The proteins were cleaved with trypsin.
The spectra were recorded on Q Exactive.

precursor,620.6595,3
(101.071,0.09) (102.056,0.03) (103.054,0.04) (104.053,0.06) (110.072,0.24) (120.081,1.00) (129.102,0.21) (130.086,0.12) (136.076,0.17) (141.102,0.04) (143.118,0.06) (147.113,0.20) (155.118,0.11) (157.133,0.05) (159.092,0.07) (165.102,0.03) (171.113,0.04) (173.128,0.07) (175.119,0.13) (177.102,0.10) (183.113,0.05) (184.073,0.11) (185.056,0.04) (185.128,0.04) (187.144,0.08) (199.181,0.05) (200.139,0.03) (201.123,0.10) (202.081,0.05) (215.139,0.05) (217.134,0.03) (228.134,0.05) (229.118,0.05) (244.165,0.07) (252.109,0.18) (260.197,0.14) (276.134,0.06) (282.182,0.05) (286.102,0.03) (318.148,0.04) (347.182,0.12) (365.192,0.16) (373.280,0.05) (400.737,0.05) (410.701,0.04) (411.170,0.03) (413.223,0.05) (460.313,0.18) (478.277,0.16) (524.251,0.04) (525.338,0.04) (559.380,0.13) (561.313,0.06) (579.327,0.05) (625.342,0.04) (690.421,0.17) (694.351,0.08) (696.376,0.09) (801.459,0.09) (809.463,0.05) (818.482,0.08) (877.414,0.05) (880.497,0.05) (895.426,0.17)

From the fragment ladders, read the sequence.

In neutral form, the 3+ precursor at m/z 620.6595 has a mass of 1858.957 Da.

y fragments, read from the C-terminus, starting with one water and one proton (19.018):
y1 147.113: +128.095 = K
y2 260.197: +113.084 = L/I
y3 373.280: +113.083 = L/I
y4 460.313: +87.033 = S
y5 559.380: +99.067 = V
y6 690.421: +131.041 = M
y7 818.482: +128.061 = Q
From the final y ion to the whole peptide (MH+): 1041.48 = a stretch that the mass alone does not identify

b-ion series, N-terminus onward, starting at 1.007 (a proton):
b2 252.109: +251.102 = a gap, perhaps H + N
b3 365.192: +113.083 = L/I
b4 478.277: +113.085 = L/I
b5 579.327: +101.050 = T
b6 694.351: +115.024 = D
b ion 895.426: +201.075 = a gap, perhaps N + S

b 895.426 plus y 818.482 differs from the neutral mass plus two protons by 147.06 = F

What the steps support is {251.102}LLTD{201.075}FQMVSLLK; they leave the rest open. L is written for L/I.

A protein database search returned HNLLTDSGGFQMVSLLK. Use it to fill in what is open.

251.102 = HN (calculated 251.102)
201.075 = SGG (calculated 201.075)
Its calculated mass is 1858.961 Da, and the precursor gives 1858.957.

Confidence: 99%
Peak labels:
101.071 immonium Q
104.053 immonium M
110.072 immonium H
120.081 immonium F
129.102 y1-H2O
130.086 y1-NH3
147.113 y1
173.128 int(SL-CO)
183.113 int(SL-H2O)
184.073 int(SGG-H2O)
187.144 y3^2
200.139 int(NL-CO)
201.123 int(SL)
202.081 int(SGG)
215.139 int(LT)
228.134 int(NL)
252.109 b2
260.197 y2
276.134 int(FQ)
318.148 int(MVS)
347.182 b3-H2O
365.192 b3
373.280 y3
400.737 y7-H2O^2
410.701 b8-H2O^2
460.313 y4
478.277 b4
559.380 y5
561.313 b5-H2O
579.327 b5
690.421 y6
694.351 b6
801.459 y7-NH3
818.482 y7
877.414 b9-H2O
895.426 b9